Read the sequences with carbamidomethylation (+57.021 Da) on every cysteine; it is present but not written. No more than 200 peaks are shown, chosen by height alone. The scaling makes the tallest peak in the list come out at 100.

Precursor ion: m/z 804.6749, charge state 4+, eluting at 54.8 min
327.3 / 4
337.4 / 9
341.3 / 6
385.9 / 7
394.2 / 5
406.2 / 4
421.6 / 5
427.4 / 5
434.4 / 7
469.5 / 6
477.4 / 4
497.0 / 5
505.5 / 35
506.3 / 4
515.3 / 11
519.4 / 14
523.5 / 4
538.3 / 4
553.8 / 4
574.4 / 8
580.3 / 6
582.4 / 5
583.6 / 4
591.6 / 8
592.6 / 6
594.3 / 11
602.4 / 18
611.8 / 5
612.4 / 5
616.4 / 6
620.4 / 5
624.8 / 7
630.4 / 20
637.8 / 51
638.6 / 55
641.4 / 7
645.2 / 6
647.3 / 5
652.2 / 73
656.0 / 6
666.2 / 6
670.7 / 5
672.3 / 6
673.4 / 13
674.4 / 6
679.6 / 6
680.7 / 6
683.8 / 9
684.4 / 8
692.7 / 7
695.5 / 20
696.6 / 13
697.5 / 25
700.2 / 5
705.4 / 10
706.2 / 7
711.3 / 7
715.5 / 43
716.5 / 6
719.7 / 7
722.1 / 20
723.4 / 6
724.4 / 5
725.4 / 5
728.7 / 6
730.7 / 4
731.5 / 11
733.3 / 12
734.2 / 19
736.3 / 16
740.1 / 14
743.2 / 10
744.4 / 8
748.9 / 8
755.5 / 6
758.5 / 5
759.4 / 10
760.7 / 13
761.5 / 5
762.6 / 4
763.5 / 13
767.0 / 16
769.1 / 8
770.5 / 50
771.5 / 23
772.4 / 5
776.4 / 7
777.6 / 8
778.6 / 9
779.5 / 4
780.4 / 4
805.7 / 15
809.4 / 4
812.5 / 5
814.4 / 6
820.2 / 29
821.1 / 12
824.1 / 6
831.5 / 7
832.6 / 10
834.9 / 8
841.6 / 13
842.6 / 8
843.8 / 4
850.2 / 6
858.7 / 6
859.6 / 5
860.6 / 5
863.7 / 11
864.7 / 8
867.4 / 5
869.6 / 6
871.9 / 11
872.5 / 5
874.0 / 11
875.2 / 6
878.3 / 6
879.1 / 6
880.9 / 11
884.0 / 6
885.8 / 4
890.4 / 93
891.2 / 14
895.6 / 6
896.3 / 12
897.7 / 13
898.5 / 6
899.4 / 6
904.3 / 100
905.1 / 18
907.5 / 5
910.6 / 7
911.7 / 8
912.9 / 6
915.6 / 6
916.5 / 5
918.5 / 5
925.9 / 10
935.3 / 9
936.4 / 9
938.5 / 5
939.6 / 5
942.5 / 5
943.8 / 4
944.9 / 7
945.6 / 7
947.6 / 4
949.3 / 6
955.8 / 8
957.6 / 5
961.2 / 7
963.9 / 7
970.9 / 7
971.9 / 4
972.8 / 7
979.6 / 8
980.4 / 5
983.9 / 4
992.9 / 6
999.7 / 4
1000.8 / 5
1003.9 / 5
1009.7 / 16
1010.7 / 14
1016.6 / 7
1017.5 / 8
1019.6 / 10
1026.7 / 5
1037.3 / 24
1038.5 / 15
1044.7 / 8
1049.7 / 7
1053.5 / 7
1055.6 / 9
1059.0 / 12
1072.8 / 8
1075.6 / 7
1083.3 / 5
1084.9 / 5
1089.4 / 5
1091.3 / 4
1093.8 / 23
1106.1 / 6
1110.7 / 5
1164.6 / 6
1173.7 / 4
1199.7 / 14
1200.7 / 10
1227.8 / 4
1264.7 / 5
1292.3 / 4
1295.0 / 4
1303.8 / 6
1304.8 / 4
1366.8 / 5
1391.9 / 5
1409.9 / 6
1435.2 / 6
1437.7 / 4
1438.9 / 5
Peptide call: no confident match
Precursor neutral mass: 3214.670 Da

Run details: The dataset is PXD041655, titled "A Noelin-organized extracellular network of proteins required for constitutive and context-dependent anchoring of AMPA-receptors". Species listed for the study: Mus musculus and Rattus norvegicus. Digestion protease: trypsin. Fragmented using CID. Fragments were measured at unit resolution, so match them within 0.5 m/z.